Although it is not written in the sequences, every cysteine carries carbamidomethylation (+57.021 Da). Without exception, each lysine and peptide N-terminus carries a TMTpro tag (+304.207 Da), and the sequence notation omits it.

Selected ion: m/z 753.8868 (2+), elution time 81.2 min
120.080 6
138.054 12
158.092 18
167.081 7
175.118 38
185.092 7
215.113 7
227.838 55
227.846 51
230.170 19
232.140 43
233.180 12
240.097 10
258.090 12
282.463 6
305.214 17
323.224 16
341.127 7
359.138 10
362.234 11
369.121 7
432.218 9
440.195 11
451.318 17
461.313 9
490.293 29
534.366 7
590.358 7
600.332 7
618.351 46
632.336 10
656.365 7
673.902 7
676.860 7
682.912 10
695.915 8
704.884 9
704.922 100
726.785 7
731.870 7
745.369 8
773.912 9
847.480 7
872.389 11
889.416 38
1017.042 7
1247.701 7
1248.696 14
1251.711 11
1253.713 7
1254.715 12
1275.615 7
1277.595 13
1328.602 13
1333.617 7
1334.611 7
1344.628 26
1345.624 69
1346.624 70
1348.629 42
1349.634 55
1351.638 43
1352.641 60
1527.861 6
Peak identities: 175.118 is y1, 232.140 is y2, 432.218 is y4, 632.336 is y6, 889.416 is y8, 362.234 is b1, 490.293 is b2, 618.351 is b3, 158.092 is y1-NH3, 215.113 is y2-NH3, 872.389 is y8-NH3, 590.358 is a3, 745.369 is precursor-NH3 2+, 341.127 is internal PCT-H2O, 359.138 is internal PCT, 305.214 is cleaved tag
Best match: GQQPCTVAEGR
Confidence: 0.99
Monoisotopic mass: 1505.7581 Da | Precursor error: +0.6 ppm | Matched intensity: 25% | Backbone bonds with an ion: 7 of 10 | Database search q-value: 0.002 | Observed mass: 1505.759 Da

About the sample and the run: Sample source (organism): Homo sapiens. Sample conditions: method: TMTpro 18-plex, Orbitrap HCD MS2. Peptides were produced with trypsin as the protease. The data were collected using HCD fragmentation.